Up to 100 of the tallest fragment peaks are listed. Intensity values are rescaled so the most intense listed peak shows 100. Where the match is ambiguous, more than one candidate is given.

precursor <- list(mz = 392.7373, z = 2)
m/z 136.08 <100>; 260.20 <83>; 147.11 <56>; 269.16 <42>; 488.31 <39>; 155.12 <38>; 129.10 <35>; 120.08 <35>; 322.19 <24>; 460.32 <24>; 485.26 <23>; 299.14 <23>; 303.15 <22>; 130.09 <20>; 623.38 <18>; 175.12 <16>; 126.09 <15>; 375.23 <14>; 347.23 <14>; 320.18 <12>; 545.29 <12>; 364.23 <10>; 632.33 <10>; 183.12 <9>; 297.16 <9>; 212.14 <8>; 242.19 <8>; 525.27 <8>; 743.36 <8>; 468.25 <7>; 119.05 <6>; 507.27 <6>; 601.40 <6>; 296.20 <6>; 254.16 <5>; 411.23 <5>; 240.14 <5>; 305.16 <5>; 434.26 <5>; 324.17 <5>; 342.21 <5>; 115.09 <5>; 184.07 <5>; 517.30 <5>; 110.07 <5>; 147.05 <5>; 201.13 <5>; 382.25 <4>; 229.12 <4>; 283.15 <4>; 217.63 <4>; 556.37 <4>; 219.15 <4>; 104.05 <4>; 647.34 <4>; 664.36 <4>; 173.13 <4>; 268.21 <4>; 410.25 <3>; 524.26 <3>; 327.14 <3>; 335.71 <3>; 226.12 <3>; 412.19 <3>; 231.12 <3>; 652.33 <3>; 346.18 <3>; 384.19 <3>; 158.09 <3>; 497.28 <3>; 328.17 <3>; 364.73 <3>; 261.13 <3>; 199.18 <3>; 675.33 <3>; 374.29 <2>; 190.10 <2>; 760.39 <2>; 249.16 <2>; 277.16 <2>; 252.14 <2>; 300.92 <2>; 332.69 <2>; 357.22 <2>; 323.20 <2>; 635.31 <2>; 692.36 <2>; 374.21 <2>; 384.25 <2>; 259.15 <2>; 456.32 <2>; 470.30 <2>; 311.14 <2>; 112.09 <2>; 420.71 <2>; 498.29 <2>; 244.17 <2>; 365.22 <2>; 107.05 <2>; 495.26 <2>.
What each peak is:
260.20	y2
147.11	y1
269.16	a3
488.31	y4
129.10	y1-H2O
130.09	y1-NH3
297.16	b3
242.19	y2-H2O
525.27	b5
342.21	internal-DII
226.12	b2
412.19	b4
384.19	a4
497.28	a5
470.30	y4-H2O
Call: QPADIIK, probability 0.85
Mods: none
Theoretical neutral mass: 783.4491 Da
Bonds covered: 5 of 6
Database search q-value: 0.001

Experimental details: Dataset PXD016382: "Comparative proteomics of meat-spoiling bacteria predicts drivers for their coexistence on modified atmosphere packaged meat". For digestion, trypsin was used. MS/MS on Q Exactive HF-X, fragmentation by HCD.